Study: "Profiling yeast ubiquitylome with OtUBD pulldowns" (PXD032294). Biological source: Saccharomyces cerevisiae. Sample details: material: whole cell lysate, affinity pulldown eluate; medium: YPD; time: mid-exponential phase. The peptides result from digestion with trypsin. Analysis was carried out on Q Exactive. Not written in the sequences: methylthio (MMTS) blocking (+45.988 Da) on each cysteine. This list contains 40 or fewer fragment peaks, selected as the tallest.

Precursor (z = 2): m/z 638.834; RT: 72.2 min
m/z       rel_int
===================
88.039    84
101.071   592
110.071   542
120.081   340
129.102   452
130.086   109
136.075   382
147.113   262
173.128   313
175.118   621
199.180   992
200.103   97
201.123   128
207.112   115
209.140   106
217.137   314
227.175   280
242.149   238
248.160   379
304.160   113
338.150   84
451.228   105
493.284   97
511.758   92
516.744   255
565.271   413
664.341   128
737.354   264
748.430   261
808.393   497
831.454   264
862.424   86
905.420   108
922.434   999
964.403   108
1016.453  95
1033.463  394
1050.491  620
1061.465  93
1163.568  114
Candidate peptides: {"ILQNGSVNFER": 0.99}
Mods: none
Intensity explained: 58%
Observed mass: 1275.653 Da
Stretches of unproven order: G5-S6
Ion assignments:
ion	m/z
imm. Q	101.071
imm. F	120.081
y1+	175.118
a2+	199.180
b2+	227.175
int(LQ)	242.149
y2+	304.160
y3+	451.228
y9-H2O++	516.744
y4+	565.271
y5+	664.341
y7+	808.393
y8+	922.434
y9-NH3+	1033.463
y9+	1050.491
y10+	1163.568